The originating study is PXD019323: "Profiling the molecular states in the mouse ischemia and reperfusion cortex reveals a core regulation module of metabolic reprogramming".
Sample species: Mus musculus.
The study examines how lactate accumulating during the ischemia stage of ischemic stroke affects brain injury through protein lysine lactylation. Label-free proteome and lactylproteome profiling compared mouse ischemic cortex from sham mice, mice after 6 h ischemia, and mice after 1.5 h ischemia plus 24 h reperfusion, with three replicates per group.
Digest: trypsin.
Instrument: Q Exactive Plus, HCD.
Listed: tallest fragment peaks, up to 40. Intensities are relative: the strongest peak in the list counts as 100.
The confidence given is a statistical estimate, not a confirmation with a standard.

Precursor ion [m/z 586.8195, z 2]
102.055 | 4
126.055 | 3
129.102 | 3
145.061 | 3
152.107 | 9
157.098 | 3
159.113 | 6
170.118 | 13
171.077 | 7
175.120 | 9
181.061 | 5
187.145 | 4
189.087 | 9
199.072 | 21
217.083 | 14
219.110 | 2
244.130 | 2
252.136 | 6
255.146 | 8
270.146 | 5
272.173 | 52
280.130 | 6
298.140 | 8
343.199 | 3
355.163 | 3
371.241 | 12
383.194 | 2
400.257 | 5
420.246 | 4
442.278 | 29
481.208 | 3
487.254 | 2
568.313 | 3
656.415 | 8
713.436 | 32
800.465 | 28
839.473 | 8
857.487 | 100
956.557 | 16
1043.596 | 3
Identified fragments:
y1 +R	175.120
y2 +P	272.173
y3 +V	371.241
y4 +A	442.278
y5 +K(hib)	656.415
y6 +G	713.436
y7 +S	800.465
y8 +G	857.487
y9 +V	956.557
y10 +S	1043.596
b2 +ES	217.083
y2-NH3	255.146
y8-H2O	839.473
y8-H2O++	420.246
b2-H2O	199.072
b3-H2O	298.140
b4-H2O	355.163
a1	102.055
a2	189.087
int. VG-CO	129.102
int. GS	145.061
int. VG	157.098
int. SVG	244.130
int. GK(hib)A	343.199
Proposed sequence: ESVGSGK(hib)AVPR, 90%
Calculated monoisotopic mass: 1171.6197 Da; Error: +4.0 ppm; Matched intensity: 83%; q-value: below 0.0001; Residues whose order the peaks leave open: none